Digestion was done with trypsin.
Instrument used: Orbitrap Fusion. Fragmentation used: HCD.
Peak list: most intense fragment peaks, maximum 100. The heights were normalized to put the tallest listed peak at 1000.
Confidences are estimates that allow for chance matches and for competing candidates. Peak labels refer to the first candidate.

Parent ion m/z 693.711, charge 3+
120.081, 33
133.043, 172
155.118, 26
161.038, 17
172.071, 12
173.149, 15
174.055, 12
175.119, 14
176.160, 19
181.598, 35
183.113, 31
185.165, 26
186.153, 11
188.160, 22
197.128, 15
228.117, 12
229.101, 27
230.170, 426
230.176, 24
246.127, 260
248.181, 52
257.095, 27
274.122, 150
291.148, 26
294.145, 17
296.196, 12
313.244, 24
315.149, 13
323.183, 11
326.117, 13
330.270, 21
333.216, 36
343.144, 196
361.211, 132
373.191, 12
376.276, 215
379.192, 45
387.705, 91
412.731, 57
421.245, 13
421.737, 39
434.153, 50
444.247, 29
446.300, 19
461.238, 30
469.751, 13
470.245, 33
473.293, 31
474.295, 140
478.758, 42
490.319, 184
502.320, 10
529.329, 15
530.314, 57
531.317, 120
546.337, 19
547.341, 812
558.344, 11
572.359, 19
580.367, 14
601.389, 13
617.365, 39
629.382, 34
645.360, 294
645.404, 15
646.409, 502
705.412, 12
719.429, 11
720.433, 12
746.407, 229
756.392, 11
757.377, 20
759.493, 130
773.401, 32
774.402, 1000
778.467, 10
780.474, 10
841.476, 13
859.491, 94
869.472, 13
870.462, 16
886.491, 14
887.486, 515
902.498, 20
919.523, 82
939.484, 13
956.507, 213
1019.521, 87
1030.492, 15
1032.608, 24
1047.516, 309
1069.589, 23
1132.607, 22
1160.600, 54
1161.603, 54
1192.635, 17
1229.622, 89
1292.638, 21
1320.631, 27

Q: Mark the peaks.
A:
- 376.28: y1
- 490.32: y2
- 547.34: y3
- 646.41: y4
- 759.49: y5
- 919.52: y6
- 1032.61: y7
- 1192.64: y8
- 361.21: b1
- 474.30: b2
- 531.32: b3
- 645.36: b4
- 774.40: b5
- 887.49: b6
- 1047.52: b7
- 1160.60: b8
- 1320.63: b9
- 473.29: y2-NH3
- 529.33: y3-H2O
- 530.31: y3-NH3
- 629.38: y4-NH3
- 902.50: y6-NH3
- 756.39: b5-H2O
- 757.38: b5-NH3
- 869.47: b6-H2O
- 870.46: b6-NH3
- 1030.49: b7-NH3
- 333.22: a1
- 446.30: a2
- 617.37: a4
- 746.41: a5
- 859.49: a6
- 1019.52: a7
- 1132.61: a8
- 1292.64: a9
- 172.07: internal GN
- 246.13: internal IC[Carbamidomethyl]-CO
- 274.12: internal IC[Carbamidomethyl]
- 373.19: internal C[Carbamidomethyl]IV
- 434.15: internal C[Carbamidomethyl]LC[Carbamidomethyl]
- 133.04: imm C(cam)
- 230.17: tag ion
- 1161.60: b8 isotope

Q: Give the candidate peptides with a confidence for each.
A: [TMT6plex]-MLGNEIC[Carbamidomethyl]LC[Carbamidomethyl]IVGNK[TMT6plex]
Est. probability: 0.99